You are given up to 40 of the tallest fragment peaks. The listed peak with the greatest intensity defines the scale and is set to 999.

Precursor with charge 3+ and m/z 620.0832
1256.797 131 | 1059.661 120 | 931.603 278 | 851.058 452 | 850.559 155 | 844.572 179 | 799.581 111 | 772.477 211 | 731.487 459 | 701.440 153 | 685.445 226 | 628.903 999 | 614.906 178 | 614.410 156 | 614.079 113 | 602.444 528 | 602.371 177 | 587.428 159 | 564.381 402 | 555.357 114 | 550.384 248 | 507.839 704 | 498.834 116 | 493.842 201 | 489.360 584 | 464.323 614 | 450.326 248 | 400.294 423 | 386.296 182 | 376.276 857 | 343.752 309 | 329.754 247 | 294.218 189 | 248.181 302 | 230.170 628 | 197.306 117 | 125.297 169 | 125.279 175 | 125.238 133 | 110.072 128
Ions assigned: y1 +K[TMT6plex] (376.276), y2 +L (489.360), y3 +L (602.444), y4 +E (731.487), y5 +L (844.572), y6 +S (931.603), y7 +Q (1059.661), b1 +[TMT6plex]-K[TMT6plex] (587.428), b1++ (294.218), b2++ +V (343.752), b3 +L (799.581), b3++ (400.294), b4++ +Q (464.323), b5++ +S (507.839), b6++ +L (564.381), b7 +E (1256.797), b7++ (628.903), b8++ +L (685.445), b5-H2O++ (498.834), precursor-H2O+++ (614.079), precursor-NH3+++ (614.410), intact tag (230.170)
Putative peptide: [TMT6plex]-K[TMT6plex]VLQSLELLK[TMT6plex] (99%)
Modified residues: a TMT 6/10/11-plex tag on the N-terminus, a TMT 6/10/11-plex tag on K1 and a TMT 6/10/11-plex tag on K10
Formula: C78[13C]12H159N16[15N]3O21
Calculated monoisotopic mass: 1857.2272 Da
Precursor error: +0.3 ppm
Intensity explained: 70%
Backbone bonds with an ion: 9 of 9
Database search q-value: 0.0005
Order taken from the database: none

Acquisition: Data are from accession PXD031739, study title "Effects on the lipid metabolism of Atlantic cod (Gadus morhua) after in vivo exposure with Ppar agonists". The sample comes from Gadus morhua. The sample: material: liver. Enzymatic digestion was performed using trypsin. Tandem mass spectra were obtained on Q Exactive by means of HCD fragmentation.